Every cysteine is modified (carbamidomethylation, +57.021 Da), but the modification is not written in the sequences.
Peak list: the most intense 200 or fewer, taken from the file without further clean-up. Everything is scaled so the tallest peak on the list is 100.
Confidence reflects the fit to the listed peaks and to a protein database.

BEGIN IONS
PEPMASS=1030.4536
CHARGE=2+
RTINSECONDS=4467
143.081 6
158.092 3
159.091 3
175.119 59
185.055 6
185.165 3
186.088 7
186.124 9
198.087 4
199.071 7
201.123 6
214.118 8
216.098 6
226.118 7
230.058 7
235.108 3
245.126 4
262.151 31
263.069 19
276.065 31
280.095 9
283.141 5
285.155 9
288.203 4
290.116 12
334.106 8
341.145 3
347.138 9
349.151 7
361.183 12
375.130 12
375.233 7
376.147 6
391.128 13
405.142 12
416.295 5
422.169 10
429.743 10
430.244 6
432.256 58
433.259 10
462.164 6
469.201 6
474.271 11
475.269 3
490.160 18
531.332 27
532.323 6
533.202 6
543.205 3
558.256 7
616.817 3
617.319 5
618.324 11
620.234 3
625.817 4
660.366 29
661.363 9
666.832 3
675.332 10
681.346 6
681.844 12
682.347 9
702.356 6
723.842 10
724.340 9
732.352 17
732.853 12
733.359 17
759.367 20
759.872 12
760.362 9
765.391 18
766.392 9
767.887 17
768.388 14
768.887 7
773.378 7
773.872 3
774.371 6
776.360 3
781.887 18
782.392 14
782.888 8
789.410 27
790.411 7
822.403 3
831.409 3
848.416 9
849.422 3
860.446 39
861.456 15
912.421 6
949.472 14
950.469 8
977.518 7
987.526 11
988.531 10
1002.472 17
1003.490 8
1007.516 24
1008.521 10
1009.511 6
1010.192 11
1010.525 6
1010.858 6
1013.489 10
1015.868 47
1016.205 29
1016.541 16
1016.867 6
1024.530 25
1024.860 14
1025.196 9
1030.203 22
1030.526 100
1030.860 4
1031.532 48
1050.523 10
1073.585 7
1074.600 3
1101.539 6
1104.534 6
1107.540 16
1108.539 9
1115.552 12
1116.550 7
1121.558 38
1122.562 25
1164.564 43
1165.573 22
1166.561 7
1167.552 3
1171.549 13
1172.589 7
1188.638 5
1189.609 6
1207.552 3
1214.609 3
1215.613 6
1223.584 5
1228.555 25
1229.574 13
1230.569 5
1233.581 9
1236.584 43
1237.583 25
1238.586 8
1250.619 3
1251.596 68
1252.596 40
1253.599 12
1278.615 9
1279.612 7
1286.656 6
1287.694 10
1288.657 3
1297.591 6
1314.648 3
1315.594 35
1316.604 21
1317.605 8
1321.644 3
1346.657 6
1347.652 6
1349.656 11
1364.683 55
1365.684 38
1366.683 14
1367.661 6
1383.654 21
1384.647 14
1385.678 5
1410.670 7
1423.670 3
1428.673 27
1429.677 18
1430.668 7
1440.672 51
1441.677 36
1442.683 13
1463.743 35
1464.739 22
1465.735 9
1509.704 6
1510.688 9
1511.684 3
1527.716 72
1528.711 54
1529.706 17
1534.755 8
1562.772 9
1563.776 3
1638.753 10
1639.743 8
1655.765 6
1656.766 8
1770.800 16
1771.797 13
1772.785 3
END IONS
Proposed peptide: AAM[Oxidation]DQSGFDNFAEEVGISR
How sure: 0.99
Formula: C86H130N24O33S | Monoisotopic mass: 2058.8953 Da | Share of listed intensity explained: 33% | Bonds covered: 16 of 18 | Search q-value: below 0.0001 | Protein: Ankyrin (DPMN_032705, A0A9D4RI74) | Position in protein: 607-625 | Neutral mass: 2058.893 Da
Assignments:
143.081,b2
158.092,y1-NH3
175.119,y1
226.118,b3-CH4SO
245.126,y2-NH3
262.151,y2
290.116,b3
334.106,int(AM[Oxidation]D)
341.145,b4-CH4SO
375.233,y3
391.128,int(M[Oxidation]DQ)
405.142,b4
432.256,y4
433.259,y4 13C
462.164,int(AM[Oxidation]DQ)
469.201,b5-CH4SO
533.202,b5
620.234,b6
660.366,y6
661.363,y6 13C
789.410,y7
790.411,y7 13C
860.446,y8
861.456,y8 13C
1007.516,y9
1008.521,y9 13C
1104.534,y10-NH3
1121.558,y10
1122.562,y10 13C
1236.584,y11
1237.583,y11 13C
1238.586,y11 13C2
1383.654,y12
1384.647,y12 13C
1440.672,y13
1441.677,y13 13C
1442.683,y13 13C2
1509.704,y14-H2O
1510.688,y14-NH3
1511.684,y14-NH3 13C
1527.716,y14
1528.711,y14 13C
1529.706,y14 13C2
1638.753,y15-NH3
1639.743,y15-NH3 13C
1655.765,y15
1656.766,y15 13C
1770.800,y16
1771.797,y16 13C
1772.785,y16 13C2

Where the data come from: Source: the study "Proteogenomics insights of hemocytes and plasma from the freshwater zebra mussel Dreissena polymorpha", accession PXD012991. Species sampled: Dreissena polymorpha. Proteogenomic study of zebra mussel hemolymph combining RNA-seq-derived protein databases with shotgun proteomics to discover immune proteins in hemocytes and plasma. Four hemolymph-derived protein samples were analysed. The sample was digested using trypsin. For these measurements the instrument was Q Exactive.